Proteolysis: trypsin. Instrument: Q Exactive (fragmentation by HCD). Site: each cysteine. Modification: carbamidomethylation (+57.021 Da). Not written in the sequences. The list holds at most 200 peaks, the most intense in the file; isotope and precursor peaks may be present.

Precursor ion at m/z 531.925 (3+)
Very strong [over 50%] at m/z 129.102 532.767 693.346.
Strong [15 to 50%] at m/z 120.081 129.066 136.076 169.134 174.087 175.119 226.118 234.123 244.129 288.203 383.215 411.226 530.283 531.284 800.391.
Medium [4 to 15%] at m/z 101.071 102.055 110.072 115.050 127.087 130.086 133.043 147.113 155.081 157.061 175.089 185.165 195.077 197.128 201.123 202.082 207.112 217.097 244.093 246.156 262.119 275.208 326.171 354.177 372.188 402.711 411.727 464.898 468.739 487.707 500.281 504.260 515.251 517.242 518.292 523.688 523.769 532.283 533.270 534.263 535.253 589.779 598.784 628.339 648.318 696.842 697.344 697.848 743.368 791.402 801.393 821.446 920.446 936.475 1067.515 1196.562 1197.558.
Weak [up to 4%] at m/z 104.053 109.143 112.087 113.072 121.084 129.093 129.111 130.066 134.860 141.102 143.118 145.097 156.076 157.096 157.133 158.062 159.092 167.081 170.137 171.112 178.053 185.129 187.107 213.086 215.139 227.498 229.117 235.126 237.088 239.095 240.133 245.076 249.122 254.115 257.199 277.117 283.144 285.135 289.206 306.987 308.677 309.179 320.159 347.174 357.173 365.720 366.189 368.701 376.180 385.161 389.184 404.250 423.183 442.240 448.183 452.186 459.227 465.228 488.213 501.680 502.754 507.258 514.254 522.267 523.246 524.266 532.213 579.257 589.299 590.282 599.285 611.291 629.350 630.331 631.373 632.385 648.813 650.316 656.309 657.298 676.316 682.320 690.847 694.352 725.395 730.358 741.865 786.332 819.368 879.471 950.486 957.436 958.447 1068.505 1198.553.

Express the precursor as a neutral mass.
With 1.00728 as the proton mass, (m/z − 1.00728) × 3 = 1592.753 Da.

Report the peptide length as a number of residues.
13 residues.

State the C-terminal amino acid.
Lysine, i.e. K.

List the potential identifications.
NSPVEFECINEKK
Estimated probability: 0.99
Lower-ranked matches: none found

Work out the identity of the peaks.
y1-H2O = 129.102 | immonium F = 120.081 | a2 = 174.087 | y4 = 518.292 | b2 = 202.082 | y1 = 147.113 | y6 = 791.402 | y9 = 1196.562 | immonium E = 102.055 | immonium C(cam) = 133.043 | y1-NH3 = 130.086 | y11(3+) = 464.898 | y11(2+) = 696.842 | y9(2+) = 598.784 | y10(2+) = 648.318 | y4-H2O = 500.281 | y11(2+) 13C = 697.344 | y8(2+) = 534.263 | y9 13C = 1197.558 | y9-H2O(2+) = 589.779 | y2 = 275.208 | y7 = 920.446 | y8 = 1067.515 | a2 13C = 175.089 | y11(2+) 13C2 = 697.848 | y9-H2O(2+) 13C = 590.282 | immonium F 13C = 121.084 | y9(2+) 13C = 599.285 | y5 = 631.373 | y3 = 404.250 | y9 13C2 = 1198.553 | y10(2+) 13C = 648.813 | b7-NH3 = 786.332 | b6-H2O = 656.309